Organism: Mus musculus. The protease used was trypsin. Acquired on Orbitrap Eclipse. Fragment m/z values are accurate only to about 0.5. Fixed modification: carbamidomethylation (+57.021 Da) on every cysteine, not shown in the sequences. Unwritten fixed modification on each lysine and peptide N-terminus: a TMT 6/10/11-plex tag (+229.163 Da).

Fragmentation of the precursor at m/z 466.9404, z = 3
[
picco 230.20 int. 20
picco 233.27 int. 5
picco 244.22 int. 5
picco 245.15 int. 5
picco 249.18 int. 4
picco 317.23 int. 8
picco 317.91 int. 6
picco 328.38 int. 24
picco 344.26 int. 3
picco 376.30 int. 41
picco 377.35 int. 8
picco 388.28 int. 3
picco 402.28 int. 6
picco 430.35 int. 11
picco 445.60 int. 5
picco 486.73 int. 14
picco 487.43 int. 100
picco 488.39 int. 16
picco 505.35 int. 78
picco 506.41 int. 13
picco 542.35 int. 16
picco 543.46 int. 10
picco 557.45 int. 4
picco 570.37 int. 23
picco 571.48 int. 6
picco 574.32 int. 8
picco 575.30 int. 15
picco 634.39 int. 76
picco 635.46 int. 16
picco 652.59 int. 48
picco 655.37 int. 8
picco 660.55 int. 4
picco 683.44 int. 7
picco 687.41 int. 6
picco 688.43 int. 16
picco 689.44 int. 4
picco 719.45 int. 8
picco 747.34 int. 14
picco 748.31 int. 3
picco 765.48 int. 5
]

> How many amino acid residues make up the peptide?
Number of residues: 8.

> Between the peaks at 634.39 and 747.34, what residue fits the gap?
Difference 112.95, in line with leucine or isoleucine (L/I) (residue mass 113.08).

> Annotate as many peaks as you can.
- y1, 376.30
- y2, 505.35
- y3, 652.59
- y4, 765.48
- b1, 317.23
- b2, 430.35
- b3, 487.43
- b4, 634.39
- b5, 747.34
- a2, 402.28
- y1 M+1, 377.35
- b3 M+1, 488.39
- y2 M+1, 506.41
- b4 M+1, 635.46
- b5 M+1, 748.31

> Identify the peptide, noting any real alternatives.
SLGM(+15.99)IFEK
Match confidence: confident, 99%

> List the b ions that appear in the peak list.
b1, b2, b3, b4 and b5.

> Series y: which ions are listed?
y1, y2, y3 and y4.

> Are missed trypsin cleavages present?
No missed sites.

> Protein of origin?
Ornithine transcarbamylase, mitochondrial (Otc, P11725), residues 81 to 88.